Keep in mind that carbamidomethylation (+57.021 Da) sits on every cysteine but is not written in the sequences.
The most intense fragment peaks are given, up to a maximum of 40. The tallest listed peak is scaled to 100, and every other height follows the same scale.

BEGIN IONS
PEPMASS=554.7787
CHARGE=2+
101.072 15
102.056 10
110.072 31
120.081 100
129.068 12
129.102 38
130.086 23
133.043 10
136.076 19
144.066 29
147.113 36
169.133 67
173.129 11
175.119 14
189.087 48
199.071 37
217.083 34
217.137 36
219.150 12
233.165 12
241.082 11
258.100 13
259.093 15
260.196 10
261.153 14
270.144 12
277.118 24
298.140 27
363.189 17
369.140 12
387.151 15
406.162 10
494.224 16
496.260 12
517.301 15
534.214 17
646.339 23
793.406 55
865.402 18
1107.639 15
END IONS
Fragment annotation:
120.081,imm F
793.406,y6
189.087,a2
129.102,y1-H2O
199.071,b2-H2O
147.113,y1
217.083,b2
298.140,b3-H2O
277.118,internal-FE
646.339,y5
130.086,y1-NH3
387.151,internal-EEQ
101.072,imm Q
517.301,y4
259.093,internal-EE
369.140,internal-EEQ-H2O
241.082,internal-EE-H2O
406.162,internal-FEE
102.056,imm E
260.196,y2
Assignment: DTVFEEQIK
Probability correct: 99%
Mods: none
Elemental formula: C49H77N11O18
Precursor mass error: -1.8 ppm
Bonds covered: 6 of 8
Source protein: Unconventional myosin-Va (Myo5a, Q9QYF3)
Position in protein: 570-578
Organism: Rattus norvegicus
Precursor neutral mass: 1107.543 Da

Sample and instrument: The biological source of the sample is Rattus norvegicus. Recorded for this sample: material: primary hippocampal neurons, immunoprecipitate; time: 10 days in vitro. The proteins were cleaved with trypsin. The mass spectrometer was Q Exactive HF-X. Charge deconvolution was applied to those fragments whose charge was readable.